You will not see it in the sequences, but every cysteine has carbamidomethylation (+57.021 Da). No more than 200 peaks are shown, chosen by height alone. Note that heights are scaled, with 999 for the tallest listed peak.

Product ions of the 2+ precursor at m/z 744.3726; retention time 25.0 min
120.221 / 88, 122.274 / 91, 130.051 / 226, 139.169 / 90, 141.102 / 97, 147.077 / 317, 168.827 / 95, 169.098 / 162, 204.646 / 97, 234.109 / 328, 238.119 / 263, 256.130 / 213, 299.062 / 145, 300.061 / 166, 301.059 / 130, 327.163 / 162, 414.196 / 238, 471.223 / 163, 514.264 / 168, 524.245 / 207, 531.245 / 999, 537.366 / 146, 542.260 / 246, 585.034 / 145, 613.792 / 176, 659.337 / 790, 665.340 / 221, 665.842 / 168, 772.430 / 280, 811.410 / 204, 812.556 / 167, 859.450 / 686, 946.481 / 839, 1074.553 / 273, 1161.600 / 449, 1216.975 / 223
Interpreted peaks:
147.077	y1 +Q
234.109	y2 +S
531.245	y5 +PEA
659.337	y6 +K
772.430	y7 +I
859.450	y8 +S
946.481	y9 +S
1074.553	y11 +GA
1161.600	y12 +S
665.340	y14 2+ +PA
256.130	b3 +ASP
327.163	b4 +A
414.196	b5 +S
471.223	b6 +G
542.260	b7 +A
130.051	y1-NH3
238.119	b3-H2O
524.245	b7-H2O
811.410	b10-H2O
514.264	a7
141.102	int(PA-CO)
169.098	int(PA)
665.842	y14 2+ iso1
Candidates:
1) ASPASGASSIKPEASQ (confidence 99%)
Modifications: none | Elemental formula: C61H102N18O25 | Monoisotopic mass: 1486.7264 Da | Share of listed intensity explained: 81% | Bonds covered: 12 of 15 | From protein: Epithelial sodium channel subunit delta (SCNN1D, P51172) | Residues: 739-754 | Organism: Homo sapiens | Order not fixed by the main ion series: A1-S2, P12-A14

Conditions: In terms of species, the sample is from Homo sapiens. Dissociation method: HCD.